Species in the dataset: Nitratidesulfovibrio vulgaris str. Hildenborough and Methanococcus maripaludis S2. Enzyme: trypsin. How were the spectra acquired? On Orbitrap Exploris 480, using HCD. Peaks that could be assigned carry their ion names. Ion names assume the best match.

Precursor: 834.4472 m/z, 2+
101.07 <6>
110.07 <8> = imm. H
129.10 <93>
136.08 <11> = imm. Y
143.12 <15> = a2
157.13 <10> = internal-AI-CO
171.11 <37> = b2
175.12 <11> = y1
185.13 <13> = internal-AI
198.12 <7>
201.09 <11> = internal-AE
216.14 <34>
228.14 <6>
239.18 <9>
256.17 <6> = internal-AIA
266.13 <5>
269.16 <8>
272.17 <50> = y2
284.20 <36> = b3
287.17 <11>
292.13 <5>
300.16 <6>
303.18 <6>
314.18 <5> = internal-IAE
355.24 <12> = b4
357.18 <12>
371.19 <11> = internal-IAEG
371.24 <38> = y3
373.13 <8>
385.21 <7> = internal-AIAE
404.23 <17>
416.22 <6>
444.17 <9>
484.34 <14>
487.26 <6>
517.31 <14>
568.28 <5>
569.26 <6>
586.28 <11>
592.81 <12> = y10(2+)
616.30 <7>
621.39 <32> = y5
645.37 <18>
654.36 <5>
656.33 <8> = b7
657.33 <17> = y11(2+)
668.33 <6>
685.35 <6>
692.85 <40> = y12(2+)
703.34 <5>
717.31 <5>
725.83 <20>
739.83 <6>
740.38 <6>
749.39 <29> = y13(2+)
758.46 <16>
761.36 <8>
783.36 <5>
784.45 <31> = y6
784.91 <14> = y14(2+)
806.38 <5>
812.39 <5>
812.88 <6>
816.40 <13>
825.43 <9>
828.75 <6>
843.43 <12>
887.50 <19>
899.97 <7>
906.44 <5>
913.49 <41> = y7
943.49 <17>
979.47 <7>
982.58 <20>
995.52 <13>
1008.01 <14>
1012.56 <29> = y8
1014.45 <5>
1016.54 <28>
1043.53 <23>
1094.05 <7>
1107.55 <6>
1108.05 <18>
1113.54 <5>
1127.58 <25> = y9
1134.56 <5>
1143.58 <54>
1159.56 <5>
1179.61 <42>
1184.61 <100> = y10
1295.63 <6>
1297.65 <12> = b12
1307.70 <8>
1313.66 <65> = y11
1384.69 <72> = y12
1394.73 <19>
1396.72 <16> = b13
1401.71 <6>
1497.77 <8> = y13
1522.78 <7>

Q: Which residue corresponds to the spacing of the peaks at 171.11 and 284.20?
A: For a gap of 113.09, the match is leucine or isoleucine (L/I), with residue mass 113.08.

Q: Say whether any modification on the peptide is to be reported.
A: Nope.

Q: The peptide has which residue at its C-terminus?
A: Arginine, R.

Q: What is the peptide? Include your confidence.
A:
1. VAIAEGDVEYHIVPR | 99%
Probable second peptide in the scan: SKAEAESLYQSKYEELQITAGR, charge 3, m/z 834.43; its peaks: b2 216.14, b3 287.17, y3 303.18, y4 404.23, b5 487.26, y5 517.31, b6 616.30, y6 645.37, y7 758.46, y8 887.50, y9 1016.54, y10 1179.61, y11 1307.70, y12 1394.73, y13 1522.78